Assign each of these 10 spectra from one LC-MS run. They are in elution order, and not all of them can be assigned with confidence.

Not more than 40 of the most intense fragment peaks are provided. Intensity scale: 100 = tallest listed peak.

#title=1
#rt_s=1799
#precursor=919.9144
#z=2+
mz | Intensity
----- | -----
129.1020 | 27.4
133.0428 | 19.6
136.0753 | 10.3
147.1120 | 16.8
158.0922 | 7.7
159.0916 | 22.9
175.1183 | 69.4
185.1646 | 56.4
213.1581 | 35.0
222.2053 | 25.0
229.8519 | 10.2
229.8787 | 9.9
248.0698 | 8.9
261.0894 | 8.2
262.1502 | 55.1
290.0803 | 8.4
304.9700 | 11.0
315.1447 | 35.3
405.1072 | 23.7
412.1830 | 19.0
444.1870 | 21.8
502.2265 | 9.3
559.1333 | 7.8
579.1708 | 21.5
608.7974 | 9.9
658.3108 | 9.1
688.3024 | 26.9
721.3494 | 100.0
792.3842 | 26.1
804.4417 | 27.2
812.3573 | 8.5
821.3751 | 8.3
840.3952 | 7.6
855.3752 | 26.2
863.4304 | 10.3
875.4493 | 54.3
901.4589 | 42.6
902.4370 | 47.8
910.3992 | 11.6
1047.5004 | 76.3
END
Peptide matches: {"IVSSC[Carbamidomethyl]EDPSAAPANEYK with an M+1 precursor": "90%"}
Mods: carbamidomethylation on C5 | Molecular formula: C77H120N20O30S | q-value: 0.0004 | Neutral mass: 1837.814 Da (M+1 peak)
Labelled peaks: 129.1020 y1-H2O | 133.0428 immonium C(cam) | 136.0753 immonium Y | 147.1120 y1 | 185.1646 a2 | 213.1581 b2 | 405.1072 int. C[Carbamidomethyl]ED | 412.1830 int. PANE | 721.3494 y6 | 792.3842 y7 | 863.4304 y8 | 910.3992 precursor-H2O++ | 1047.5004 y10

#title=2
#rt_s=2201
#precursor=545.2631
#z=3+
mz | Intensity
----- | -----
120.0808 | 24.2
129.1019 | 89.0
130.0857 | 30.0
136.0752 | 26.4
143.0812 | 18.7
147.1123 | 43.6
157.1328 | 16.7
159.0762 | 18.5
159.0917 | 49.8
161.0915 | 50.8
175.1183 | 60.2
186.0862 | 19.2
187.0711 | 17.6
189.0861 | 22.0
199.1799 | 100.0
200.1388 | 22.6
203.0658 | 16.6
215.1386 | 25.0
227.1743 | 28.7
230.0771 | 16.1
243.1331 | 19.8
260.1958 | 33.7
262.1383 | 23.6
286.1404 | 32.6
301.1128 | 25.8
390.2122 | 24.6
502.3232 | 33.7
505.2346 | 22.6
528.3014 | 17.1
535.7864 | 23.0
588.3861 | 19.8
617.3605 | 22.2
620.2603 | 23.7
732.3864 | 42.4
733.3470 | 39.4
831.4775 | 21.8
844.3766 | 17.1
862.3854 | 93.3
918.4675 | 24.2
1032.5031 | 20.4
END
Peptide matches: {"TSDANINWN[Deamidated]NLKDK": "95%"}
Mods: deamidation on N9 | Molecular formula: C69H108N20O26 | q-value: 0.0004 | Neutral mass: 1632.767 Da
Labelled peaks: 129.1019 y1-H2O | 130.0857 y1-NH3 | 147.1123 y1 | 159.0917 immonium W | 161.0915 a2 | 189.0861 b2 | 262.1383 y2 | 301.1128 int. DAN | 617.3605 y5 | 732.3864 y6 | 918.4675 y7 | 1032.5031 y8

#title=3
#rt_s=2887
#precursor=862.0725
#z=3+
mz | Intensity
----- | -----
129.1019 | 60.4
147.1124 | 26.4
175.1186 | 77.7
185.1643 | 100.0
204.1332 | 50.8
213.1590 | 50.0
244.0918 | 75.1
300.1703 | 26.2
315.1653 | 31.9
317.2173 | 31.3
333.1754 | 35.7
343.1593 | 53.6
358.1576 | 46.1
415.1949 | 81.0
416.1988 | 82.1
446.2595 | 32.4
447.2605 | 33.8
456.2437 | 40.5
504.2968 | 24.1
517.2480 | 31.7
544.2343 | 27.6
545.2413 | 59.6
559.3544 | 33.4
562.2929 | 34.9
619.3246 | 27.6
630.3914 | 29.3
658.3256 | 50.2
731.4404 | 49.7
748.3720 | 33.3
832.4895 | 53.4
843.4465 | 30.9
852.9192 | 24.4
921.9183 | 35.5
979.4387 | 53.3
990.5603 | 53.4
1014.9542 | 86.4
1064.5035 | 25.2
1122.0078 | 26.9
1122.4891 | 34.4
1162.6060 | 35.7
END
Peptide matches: no confident match
Neutral mass: 2583.196 Da

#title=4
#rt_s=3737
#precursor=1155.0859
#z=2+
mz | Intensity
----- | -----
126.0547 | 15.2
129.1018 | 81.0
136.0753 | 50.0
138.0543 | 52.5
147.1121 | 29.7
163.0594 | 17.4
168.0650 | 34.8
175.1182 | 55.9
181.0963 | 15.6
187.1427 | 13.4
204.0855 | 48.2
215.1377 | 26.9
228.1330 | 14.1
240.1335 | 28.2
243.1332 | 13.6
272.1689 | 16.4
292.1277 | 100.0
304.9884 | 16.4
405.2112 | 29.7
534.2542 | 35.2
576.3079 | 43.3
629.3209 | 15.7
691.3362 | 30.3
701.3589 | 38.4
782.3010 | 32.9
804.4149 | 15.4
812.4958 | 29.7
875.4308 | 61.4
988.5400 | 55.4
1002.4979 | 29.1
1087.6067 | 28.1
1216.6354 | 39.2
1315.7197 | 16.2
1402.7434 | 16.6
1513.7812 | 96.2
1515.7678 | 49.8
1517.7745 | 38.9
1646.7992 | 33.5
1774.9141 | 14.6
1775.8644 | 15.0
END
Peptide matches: {"YQLEKEDSVEVLAIDNTSVR with an M+1 precursor": "99%"}
Mods: none | Molecular formula: C99H162N26O37 | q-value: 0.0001 | Neutral mass: 2308.157 Da (M+1 peak)
Labelled peaks: 136.0753 immonium Y | 175.1182 y1 | 215.1377 int. LE-CO | 243.1332 int. LE | 292.1277 b2 | 405.2112 b3 | 534.2542 b4 | 576.3079 y5 | 691.3362 y6 | 804.4149 y7 | 988.5400 y9 | 1087.6067 y10 | 1216.6354 y11 | 1315.7197 y12 | 1402.7434 y13 | 1517.7745 y14 | 1646.7992 y15 | 1774.9141 y16

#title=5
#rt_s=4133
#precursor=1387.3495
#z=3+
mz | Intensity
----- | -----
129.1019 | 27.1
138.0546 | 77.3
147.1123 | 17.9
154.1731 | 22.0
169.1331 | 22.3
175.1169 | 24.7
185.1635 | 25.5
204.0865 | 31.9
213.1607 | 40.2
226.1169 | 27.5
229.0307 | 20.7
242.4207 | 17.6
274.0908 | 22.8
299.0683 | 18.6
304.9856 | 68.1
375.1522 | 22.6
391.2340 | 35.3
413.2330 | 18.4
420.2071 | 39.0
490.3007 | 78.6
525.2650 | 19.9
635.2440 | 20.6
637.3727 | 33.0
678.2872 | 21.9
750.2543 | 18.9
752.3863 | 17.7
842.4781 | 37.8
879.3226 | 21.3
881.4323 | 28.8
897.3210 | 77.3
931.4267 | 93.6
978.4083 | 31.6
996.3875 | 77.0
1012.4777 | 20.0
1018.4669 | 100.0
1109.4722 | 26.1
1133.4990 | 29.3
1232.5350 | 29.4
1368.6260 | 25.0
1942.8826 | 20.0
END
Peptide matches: {"VIEAPPPPDKPIPQNSQEIQVVSETSFVDSPGVEEN[Deamidated]GTK": "55%", "another sequence or form": "45%"}
Neutral mass: 4159.027 Da
Labelled peaks: 129.1019 y1-H2O | 147.1123 y1 | 185.1635 a2 | 213.1607 b2 | 413.2330 b4 | 420.2071 y4 | 678.2872 y6 | 931.4267 y9 | 1018.4669 y10 | 1133.4990 y11

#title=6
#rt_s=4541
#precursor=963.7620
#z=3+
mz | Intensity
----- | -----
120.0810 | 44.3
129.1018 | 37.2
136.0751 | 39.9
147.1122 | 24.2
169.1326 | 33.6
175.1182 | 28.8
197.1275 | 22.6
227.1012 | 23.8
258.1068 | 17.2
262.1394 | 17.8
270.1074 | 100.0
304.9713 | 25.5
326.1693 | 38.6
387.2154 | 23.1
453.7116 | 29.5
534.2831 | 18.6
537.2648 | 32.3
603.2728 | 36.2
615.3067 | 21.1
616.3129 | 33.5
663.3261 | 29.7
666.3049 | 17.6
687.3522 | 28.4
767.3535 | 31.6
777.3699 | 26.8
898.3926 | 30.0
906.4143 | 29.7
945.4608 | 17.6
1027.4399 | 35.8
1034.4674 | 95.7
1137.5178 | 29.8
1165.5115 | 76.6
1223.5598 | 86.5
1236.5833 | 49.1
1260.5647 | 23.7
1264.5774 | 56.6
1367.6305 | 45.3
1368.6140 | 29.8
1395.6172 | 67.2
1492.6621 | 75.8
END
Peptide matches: {"RVMFENEQMVMPGDPVEMTEFQDK with an M+2 precursor": "99%"}
Mods: none | Molecular formula: C123H191N31O41S4 | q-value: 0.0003 | Neutral mass: 2888.264 Da (M+2 peak)
Labelled peaks: 120.0810 b2-NH3++ | 129.1018 y1-H2O | 147.1122 y1 | 169.1326 int. PV-CO | 197.1275 int. PV | 258.1068 int. EQ | 262.1394 y2 | 270.1074 int. PGD | 326.1693 int. PVE | 387.2154 b3 | 453.7116 b7++ | 534.2831 b4 | 537.2648 y4 | 603.2728 y10-H2O++ | 663.3261 b5 | 666.3049 y5 | 767.3535 y6 | 777.3699 b6 | 898.3926 y7 | 906.4143 b7 | 1027.4399 y8 | 1034.4674 b8 | 1137.5178 a9 | 1165.5115 b9 | 1223.5598 y10 | 1236.5833 a10 | 1264.5774 b10 | 1367.6305 a11 | 1395.6172 b11 | 1492.6621 b12

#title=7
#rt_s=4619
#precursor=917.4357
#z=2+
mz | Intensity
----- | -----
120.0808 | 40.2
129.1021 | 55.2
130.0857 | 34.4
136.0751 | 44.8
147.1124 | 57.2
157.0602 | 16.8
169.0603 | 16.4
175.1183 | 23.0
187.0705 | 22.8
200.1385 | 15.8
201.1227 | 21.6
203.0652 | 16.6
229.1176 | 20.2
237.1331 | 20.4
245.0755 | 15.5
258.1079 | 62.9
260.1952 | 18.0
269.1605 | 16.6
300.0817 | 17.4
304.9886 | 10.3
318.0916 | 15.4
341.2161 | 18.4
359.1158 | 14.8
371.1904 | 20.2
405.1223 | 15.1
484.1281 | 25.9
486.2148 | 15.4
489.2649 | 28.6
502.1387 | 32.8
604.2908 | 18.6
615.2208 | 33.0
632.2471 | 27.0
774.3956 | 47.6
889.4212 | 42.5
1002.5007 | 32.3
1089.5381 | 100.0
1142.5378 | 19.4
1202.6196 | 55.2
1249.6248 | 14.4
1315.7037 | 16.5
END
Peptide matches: {"N[Deamidated]SDSNLLSLDGLDNEVK": "95%"}
Mods: deamidation on N1 | Molecular formula: C75H124N20O33 | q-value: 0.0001 | Neutral mass: 1832.857 Da
Labelled peaks: 129.1021 y1-H2O | 130.0857 y1-NH3 | 147.1124 y1 | 201.1227 int. LS | 203.0652 b2 | 229.1176 int. LD | 300.0817 b3-H2O | 318.0916 b3 | 341.2161 int. NLL | 359.1158 int. DNE | 405.1223 b4 | 489.2649 y4 | 502.1387 b5-NH3 | 604.2908 y5 | 615.2208 b6-NH3 | 632.2471 b6 | 774.3956 y7 | 889.4212 y8 | 1002.5007 y9 | 1089.5381 y10 | 1202.6196 y11 | 1315.7037 y12

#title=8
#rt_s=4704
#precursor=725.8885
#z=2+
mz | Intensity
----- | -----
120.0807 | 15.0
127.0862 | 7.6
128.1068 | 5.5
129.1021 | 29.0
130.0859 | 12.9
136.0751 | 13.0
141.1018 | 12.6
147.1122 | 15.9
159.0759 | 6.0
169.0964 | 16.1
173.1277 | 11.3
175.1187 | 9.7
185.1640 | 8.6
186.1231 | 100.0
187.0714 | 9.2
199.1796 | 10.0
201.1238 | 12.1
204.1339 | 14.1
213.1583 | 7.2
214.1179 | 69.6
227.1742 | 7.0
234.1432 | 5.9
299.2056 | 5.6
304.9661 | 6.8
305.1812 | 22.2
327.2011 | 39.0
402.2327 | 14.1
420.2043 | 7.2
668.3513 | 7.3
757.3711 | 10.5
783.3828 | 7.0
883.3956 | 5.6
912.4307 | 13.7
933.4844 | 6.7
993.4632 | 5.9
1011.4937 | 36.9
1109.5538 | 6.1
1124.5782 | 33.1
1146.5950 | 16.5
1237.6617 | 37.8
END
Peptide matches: {"NVLIVEDIIDTGK, carrying a sodium ion in place of a proton (+21.982 Da) at an undetermined site": "90%"}
Neutral mass: 1449.762 Da
Labelled peaks: 129.1021 y1-H2O | 130.0859 y1-NH3 | 147.1122 y1 | 159.0759 int. TG | 185.1640 int. VL-CO | 186.1231 a2 | 199.1796 int. LI-CO | 204.1339 y2 | 213.1583 int. VL | 214.1179 b2 | 227.1742 int. LI | 299.2056 a3 | 305.1812 y3 | 327.2011 b3 | 668.3513 y6 | 783.3828 y7 | 912.4307 y8 | 1011.4937 y9 | 1124.5782 y10 | 1146.5950 b10 | 1237.6617 y11

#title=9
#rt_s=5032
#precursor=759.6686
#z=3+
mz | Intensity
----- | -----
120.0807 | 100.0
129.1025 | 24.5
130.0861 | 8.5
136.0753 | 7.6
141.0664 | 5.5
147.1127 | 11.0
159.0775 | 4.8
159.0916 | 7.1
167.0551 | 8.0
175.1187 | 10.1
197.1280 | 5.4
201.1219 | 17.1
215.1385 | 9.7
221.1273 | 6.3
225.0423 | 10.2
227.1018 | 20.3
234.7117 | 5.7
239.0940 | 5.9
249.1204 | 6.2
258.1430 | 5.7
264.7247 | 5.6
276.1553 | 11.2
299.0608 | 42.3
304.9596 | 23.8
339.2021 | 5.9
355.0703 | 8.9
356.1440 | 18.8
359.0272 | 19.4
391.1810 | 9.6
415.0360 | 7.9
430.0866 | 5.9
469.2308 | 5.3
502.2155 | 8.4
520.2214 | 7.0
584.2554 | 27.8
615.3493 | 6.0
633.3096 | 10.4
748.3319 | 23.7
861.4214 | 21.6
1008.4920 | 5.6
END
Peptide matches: {"MSFPEELDMSTFIDIEDEK with an M+1 precursor": "90%"}
Mods: none | Molecular formula: C99H150N20O37S2 | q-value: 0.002 | Neutral mass: 2275.984 Da (M+1 peak)
Labelled peaks: 120.0807 immonium F | 129.1025 y1-H2O | 130.0861 y1-NH3 | 147.1127 y1 | 227.1018 int. PE | 258.1430 y2-H2O | 276.1553 y2 | 356.1440 int. PEE | 391.1810 y3 | 469.2308 int. PEEL | 502.2155 y4-H2O | 520.2214 y4 | 584.2554 int. PEELD | 633.3096 y5 | 748.3319 y6 | 861.4214 y7 | 1008.4920 y8

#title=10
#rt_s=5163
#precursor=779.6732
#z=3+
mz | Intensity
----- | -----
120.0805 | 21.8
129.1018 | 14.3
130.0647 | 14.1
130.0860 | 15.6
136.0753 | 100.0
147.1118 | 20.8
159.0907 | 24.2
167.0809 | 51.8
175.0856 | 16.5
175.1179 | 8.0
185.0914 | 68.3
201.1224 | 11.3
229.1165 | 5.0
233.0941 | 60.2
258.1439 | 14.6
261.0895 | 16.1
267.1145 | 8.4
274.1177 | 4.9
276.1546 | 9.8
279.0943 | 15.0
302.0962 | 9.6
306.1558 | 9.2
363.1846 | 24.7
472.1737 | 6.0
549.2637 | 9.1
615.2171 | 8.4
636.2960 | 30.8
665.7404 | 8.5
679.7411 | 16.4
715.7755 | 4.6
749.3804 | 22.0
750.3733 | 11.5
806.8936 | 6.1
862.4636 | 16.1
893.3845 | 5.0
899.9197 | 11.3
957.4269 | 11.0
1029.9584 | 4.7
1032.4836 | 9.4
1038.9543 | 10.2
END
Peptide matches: {"EMYDADLLEEEVIISWSEK, carrying a calcium ion in place of two protons (+37.947 Da) at an undetermined site": "90%"}
Neutral mass: 2335.998 Da
Labelled peaks: 129.1018 y1-H2O | 130.0860 y1-NH3 | 136.0753 immonium Y | 147.1118 y1 | 159.0907 immonium W | 201.1224 int. IS | 229.1165 int. DL | 233.0941 a2 | 258.1439 y2-H2O | 261.0895 b2 | 274.1177 int. SW | 276.1546 y2 | 279.0943 int. YD | 302.0962 int. DAD | 363.1846 y3 | 549.2637 y4 | 636.2960 y5 | 749.3804 y6 | 806.8936 y13++ | 862.4636 y7 | 899.9197 y15++ | 957.4269 y16++ | 1029.9584 y17-H2O++ | 1038.9543 y17++

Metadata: Taxon: Mus musculus. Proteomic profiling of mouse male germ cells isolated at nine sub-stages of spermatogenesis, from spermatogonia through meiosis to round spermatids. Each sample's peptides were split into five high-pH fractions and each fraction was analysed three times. Lysis in urea/thiourea/SDS buffer, DTT reduction, IAM alkylation, trypsin digestion; high-pH reversed-phase fractionation into five fractions; Ultimate 3000 nanoLC with Q Exactive HF data-dependent MS/MS. Experimental condition: material: male germ cells; fraction: fraction 1. The enzyme used for digestion was trypsin. Mass spectrometer Q Exactive HF, fragmentation HCD.